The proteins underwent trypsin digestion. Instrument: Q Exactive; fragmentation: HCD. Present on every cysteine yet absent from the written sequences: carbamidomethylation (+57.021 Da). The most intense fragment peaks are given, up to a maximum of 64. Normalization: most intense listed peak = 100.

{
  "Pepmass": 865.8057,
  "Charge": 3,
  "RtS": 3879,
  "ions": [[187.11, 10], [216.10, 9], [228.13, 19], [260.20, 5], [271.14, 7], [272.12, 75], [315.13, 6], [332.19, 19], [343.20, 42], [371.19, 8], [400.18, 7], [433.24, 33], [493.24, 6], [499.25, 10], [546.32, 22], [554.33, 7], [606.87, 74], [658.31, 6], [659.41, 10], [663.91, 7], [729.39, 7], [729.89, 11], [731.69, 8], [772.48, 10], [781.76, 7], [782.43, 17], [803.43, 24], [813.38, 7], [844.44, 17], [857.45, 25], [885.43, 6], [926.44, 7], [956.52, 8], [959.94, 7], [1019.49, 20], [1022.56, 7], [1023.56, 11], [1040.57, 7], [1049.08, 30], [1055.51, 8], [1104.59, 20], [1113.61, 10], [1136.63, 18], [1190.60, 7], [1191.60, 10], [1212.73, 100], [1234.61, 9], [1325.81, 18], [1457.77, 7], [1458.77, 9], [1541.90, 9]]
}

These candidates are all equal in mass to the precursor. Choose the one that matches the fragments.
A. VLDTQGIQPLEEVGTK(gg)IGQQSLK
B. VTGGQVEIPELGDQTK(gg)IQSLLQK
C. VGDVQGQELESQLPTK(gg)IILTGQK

VGDVQGQELESQLPTK(gg)IILTGQK, listed as C.

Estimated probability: 99%
Explained peaks: 332.19 is y3 | 433.24 is y4 | 546.32 is y5 | 659.41 is y6 | 772.48 is y7 | 1212.73 is y10 | 606.87 is y10(2+) | 1325.81 is y11 | 1049.08 is y18(2+) | 272.12 is b3 | 371.19 is b4 | 499.25 is b5 | 813.38 is b8 | 926.44 is b9 | 1055.51 is b10 | 1040.57 is y18-17(2+) | 1104.59 is y19-17(2+) | 343.20 is a4 | 216.10 is int SQ | 228.13 is int VQ | 315.13 is int GQE | 400.18 is int GDVQ | 554.33 is int LPTK(gg)